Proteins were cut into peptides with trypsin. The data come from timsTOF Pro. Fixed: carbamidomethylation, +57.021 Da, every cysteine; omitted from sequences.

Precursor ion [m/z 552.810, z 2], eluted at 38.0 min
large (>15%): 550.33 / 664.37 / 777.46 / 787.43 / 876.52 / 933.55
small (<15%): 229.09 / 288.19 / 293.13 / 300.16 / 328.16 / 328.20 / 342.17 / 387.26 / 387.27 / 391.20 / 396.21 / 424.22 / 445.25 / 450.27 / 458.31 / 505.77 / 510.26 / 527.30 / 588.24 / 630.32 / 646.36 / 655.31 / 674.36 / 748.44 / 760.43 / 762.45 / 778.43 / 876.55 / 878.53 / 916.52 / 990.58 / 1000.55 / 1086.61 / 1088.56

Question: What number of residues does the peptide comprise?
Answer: Its length is 10 residues.

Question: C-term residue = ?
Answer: R (arginine).

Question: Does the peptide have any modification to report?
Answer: Nope.

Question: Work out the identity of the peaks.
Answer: y3 +VLR = 387.27, y4 +Y = 550.33, y5 +N = 664.37, y6 +L = 777.46, y7 +V = 876.52, y8 +G = 933.55, y9 +G = 990.58, b3 +NGG = 229.09, b4 +V = 328.16, y6-17 = 760.43, y8-17 = 916.52, b5-17 = 424.22, a4 = 300.16, int LNY = 391.20

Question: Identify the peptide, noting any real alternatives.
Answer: NGGVLNYVLR (0.99)

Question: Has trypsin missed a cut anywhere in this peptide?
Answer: Count: 0.

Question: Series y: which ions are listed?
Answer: y3, y4, y5, y6, y7, y8 and y9.

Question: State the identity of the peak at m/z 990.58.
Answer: The signal at m/z 990.58 corresponds to y9, namely the last 9 residues (GGVLNYVLR), charge 1+.